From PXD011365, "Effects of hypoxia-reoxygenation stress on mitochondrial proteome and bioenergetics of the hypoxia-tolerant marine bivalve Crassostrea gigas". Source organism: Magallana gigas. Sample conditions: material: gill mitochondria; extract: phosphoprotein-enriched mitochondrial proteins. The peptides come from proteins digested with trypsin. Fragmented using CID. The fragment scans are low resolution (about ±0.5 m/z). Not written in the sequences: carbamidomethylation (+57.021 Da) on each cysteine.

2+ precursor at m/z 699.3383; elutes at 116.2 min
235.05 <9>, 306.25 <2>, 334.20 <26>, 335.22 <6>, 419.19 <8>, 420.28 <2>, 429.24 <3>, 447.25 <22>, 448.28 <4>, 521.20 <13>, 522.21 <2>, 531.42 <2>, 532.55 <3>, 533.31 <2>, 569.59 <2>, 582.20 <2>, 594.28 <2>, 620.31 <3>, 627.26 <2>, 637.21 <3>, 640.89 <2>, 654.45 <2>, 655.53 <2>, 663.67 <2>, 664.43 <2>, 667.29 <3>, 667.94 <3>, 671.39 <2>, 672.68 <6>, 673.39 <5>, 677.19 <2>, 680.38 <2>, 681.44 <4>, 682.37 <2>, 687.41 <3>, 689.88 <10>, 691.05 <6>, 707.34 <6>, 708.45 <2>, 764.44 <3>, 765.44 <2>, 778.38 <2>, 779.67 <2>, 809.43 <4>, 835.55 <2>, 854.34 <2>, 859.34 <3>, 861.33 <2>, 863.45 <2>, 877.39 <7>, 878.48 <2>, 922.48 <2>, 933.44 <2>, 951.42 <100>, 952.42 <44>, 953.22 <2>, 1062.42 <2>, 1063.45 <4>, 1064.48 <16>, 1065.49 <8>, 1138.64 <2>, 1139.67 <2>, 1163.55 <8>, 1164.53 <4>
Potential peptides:
1) SM(ox)VLPFSVWCR 99%
Calculated mass: 1396.6632 Da | Share of listed intensity explained: 74% | Bonds covered: 8 of 10 | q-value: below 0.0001 | Species: Magallana gigas | Measured neutral mass: 1396.662 Da
Explained peaks:
521.20  y3
620.31  y4
707.34  y5
854.34  y6
951.42  y7
1064.48  y8
1163.55  y9
235.05  b2
334.20  b3
447.25  b4
778.38  b7
877.39  b8
1063.45  b9
429.24  b4-H2O
673.39  b6-H2O
859.34  b8-H2O
419.19  a4
448.28  b4 isotope
522.21  y3 isotope
708.45  y5 isotope
878.48  b8 isotope
952.42  y7 isotope
1065.49  y8 isotope
1164.53  y9 isotope